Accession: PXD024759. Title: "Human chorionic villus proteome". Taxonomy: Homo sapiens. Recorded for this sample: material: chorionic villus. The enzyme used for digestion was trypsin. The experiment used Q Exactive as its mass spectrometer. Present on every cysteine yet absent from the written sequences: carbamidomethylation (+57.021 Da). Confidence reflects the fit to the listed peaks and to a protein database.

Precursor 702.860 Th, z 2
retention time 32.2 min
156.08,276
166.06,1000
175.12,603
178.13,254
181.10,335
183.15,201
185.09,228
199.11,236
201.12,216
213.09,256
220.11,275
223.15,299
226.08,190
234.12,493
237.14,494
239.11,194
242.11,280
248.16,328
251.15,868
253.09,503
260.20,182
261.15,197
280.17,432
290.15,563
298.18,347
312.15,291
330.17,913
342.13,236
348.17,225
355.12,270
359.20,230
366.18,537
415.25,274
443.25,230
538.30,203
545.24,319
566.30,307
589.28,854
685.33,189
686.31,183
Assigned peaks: 248.16 y2, 589.28 y5, 251.15 b2, 366.18 b3, 566.30 b5, 359.20 y3-H2O, 348.17 b3-H2O, 223.15 a2, 342.13 internal PDE
Proposed peptide: IHDLSLHPDETK [fairly confident]
Elemental formula: C61H97N17O21; Share of listed intensity explained: 27%; Protein match: Aromatase (CYP19A1, P11511); Position in protein: 474-485; Protein's organism: Homo sapiens; Observed mass: 1403.705 Da; Residues the ladder does not order: I1-H2, L4-S5, L6-H7, P8-E10, T11-K12